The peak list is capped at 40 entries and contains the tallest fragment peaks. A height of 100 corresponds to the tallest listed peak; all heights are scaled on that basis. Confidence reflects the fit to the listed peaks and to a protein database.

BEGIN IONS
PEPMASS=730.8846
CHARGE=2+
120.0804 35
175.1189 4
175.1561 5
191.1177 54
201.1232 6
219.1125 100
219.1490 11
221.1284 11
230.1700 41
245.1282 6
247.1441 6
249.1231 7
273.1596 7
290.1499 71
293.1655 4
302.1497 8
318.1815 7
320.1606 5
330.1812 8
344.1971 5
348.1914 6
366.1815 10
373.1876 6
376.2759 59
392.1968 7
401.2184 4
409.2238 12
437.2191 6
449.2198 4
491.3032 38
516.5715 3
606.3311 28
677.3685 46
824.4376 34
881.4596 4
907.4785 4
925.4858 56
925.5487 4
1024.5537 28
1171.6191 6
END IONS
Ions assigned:
ion	m/z
y(1)+	376.2759
y(2)+	491.3032
y(3)+	606.3311
y(4)+	677.3685
y(5)+	824.4376
y(6)+	925.4858
y(7)+	1024.5537
y(8)+	1171.6191
b(2)+	219.1125
b(3)+	290.1499
b(4)+	437.2191
y(6)-H2O+	907.4785
a(2)+	191.1177
a(4)+	409.2238
internal VT	201.1232
internal FV-CO	219.1490
internal TF-CO	221.1284
internal FV	247.1441
internal TF	249.1231
internal TFA-H2O	302.1497
internal AFV	318.1815
internal TFA	320.1606
internal FVT-H2O	330.1812
internal FVT	348.1914
internal FAF	366.1815
imm F	120.0804
tag ion	230.1700
Proposed sequence: AFAFVTFADDK(tmt), probability 0.99
PTMs: a TMT 6/10/11-plex tag on K11 | Monoisotopic mass: 1459.7550 Da | Precursor error: -0.3 ppm | Cleavages seen: 9 of 10 | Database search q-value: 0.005 | Protein: TAR DNA-binding protein 43 (Tardbp, Q921F2) | Position in protein: 228-238 | Observed mass: 1459.755 Da | Order not shown by the fragments: A1-F2

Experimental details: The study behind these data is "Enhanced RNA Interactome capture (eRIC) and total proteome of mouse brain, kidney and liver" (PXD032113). Species sampled: Mus musculus. Sample conditions: strain: C57BL/6J; genotype: wild type. Digestion protease: trypsin. Spectra were acquired on Orbitrap Fusion Lumos.